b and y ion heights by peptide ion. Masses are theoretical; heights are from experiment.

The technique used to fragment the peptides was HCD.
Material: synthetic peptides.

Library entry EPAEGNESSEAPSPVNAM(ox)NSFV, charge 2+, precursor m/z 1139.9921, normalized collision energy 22
265.155 (381) <y2>
352.187 (199) <y3>
427.182 (249) <b4>
466.230 (349) <y4>
598.247 (532) <b6>
613.265 (877) <y5>
684.302 (547) <y6>
727.289 (740) <b7>
798.345 (2071) <y7>
814.321 (868) <b8>
901.353 (648) <b9>
994.466 (5112) <y9>
1030.396 (3964) <b10>
1101.433 (9320) <b11>
1178.551 (9999) <y11>
1198.486 (309) <b12>
1249.588 (4333) <y12>
1285.518 (4355) <b13>
1378.631 (426) <y13>
1465.663 (638) <y14>
1481.639 (3884) <b15>
1552.695 (470) <y15>
1595.682 (1125) <b16>
1666.719 (809) <b17>
1813.755 (611) <b18>
1852.802 (191) <y18>
1927.797 (276) <b19>

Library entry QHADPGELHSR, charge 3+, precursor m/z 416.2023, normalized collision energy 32
175.119 (1284) <y1>
200.109 (3877) <y3²⁺>
256.651 (1693) <y4²⁺>
262.151 (3571) <y2>
266.125 (343) <b2>
321.172 (248) <y5²⁺>
349.683 (786) <y6²⁺>
398.209 (9999) <y7²⁺>
399.210 (8046) <y3>
452.189 (626) <b4>
455.723 (174) <y8²⁺>
512.294 (3977) <y4>
641.337 (1959) <y5>
698.358 (4494) <y6>
795.411 (1587) <y7>

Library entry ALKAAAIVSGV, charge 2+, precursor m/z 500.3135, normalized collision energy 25
118.086 (2754) <y1>
175.108 (6606) <y2>
185.128 (618) <b2>
262.140 (9999) <y3>
313.223 (199) <b3>
320.213 (454) <b7²⁺>
361.208 (3376) <y4>
369.747 (2063) <b8²⁺>
384.261 (432) <b4>
413.263 (1159) <b9²⁺>
441.774 (208) <b10²⁺>
455.298 (2422) <b5>
464.795 (32) <y10²⁺>
474.292 (547) <y5>
526.335 (1938) <b6>
545.329 (438) <y6>
616.366 (45) <y7>
639.419 (7797) <b7>
687.404 (123) <y8>
738.487 (7587) <b8>
815.499 (860) <y9>
825.519 (2903) <b9>
882.541 (1711) <b10>

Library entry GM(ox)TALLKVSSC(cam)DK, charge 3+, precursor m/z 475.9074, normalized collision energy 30
147.113 (2014) <y1>
205.064 (3479) <b2>
262.140 (957) <y2>
306.112 (716) <b3>
348.155 (476) <y6²⁺>
412.203 (1605) <y7²⁺>
422.170 (999) <y3>
468.745 (2666) <y8²⁺>
490.233 (192) <b5>
509.202 (2362) <y4>
525.287 (4018) <y9²⁺>
560.805 (5922) <y10²⁺>
596.234 (9999) <y5>
603.317 (535) <b6>
611.329 (9403) <y11²⁺>
695.303 (8666) <y6>
823.398 (4489) <y7>
936.482 (2390) <y8>
1049.566 (683) <y9>

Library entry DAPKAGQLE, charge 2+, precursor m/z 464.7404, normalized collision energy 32
148.060 (9999) <y1>
187.071 (3327) <b2>
261.145 (3740) <y2>
284.124 (208) <b3>
371.708 (4670) <y7²⁺>
389.203 (100) <y3>
412.219 (131) <b4>
517.262 (447) <y5>
540.278 (450) <b6>
645.357 (1899) <y6>
668.336 (3269) <b7>
742.409 (7475) <y7>
781.420 (452) <b8>

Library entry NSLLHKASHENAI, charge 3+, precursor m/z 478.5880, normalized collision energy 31
132.102 (9999) <y1>
202.082 (3518) <b2>
203.139 (3210) <y2>
315.166 (4306) <b3>
446.225 (818) <y4>
503.757 (4304) <y9²⁺>
559.291 (5546) <b10²⁺>
560.299 (3867) <y10²⁺>
565.309 (1598) <b5>
616.313 (5839) <b11²⁺>
651.831 (7333) <b12²⁺>
660.357 (4592) <y12²⁺>
741.353 (955) <y7>
869.448 (2700) <y8>

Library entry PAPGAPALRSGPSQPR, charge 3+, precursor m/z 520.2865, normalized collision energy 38
169.097 (2370) <b2>
175.119 (1380) <y1>
272.172 (735) <y2>
323.171 (216) <b4>
534.799 (453) <y10²⁺>
583.325 (4958) <y11²⁺>
584.315 (1038) <y5>
618.844 (1260) <y12²⁺>
641.337 (323) <y6>
647.355 (7299) <y13²⁺>
695.881 (9999) <y14²⁺>
728.369 (590) <y7>
731.400 (2246) <y15²⁺>

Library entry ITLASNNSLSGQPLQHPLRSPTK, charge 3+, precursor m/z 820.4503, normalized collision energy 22
147.113 (128) <y1>
215.139 (5102) <b2>
328.223 (1383) <b3>
345.213 (213) <y3>
399.260 (2917) <b4>
399.745 (243) <y7²⁺>
432.245 (190) <y4>
468.275 (1153) <y8²⁺>
486.292 (375) <b5>
532.304 (199) <y9²⁺>
600.335 (381) <b6>
637.372 (2141) <y11²⁺>
701.402 (266) <y12²⁺>
714.378 (452) <b7>
729.912 (1787) <y13²⁺>
773.428 (3994) <y14²⁺>
798.483 (719) <y7>
801.410 (374) <b8>
829.970 (2232) <y15²⁺>
831.434 (298) <b16²⁺>
873.487 (2988) <y16²⁺>
914.494 (197) <b9>
930.508 (2534) <y17²⁺>
935.542 (166) <y8>
987.529 (3278) <y18²⁺>
1014.553 (202) <b19²⁺>
1031.045 (9999) <y19²⁺>
1066.564 (7646) <y20²⁺>
1123.106 (4975) <y21²⁺>
1173.630 (1384) <y22²⁺>
1186.606 (202) <b12>

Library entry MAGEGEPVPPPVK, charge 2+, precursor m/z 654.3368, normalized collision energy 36
147.113 (352) <y1>
203.085 (1085) <b2>
246.181 (113) <y2>
260.106 (880) <b3>
343.234 (1145) <y3>
367.234 (106) <y7²⁺>
389.149 (249) <b4>
440.287 (3032) <y4>
446.170 (44) <b5>
537.340 (9999) <y5>
575.213 (124) <b6>
636.408 (145) <y6>
672.266 (56) <b7>
733.461 (1099) <y7>
771.334 (126) <b8>
862.503 (90) <y8>
919.525 (540) <y9>
1048.567 (76) <y10>
1105.589 (410) <y11>
1176.626 (164) <y12>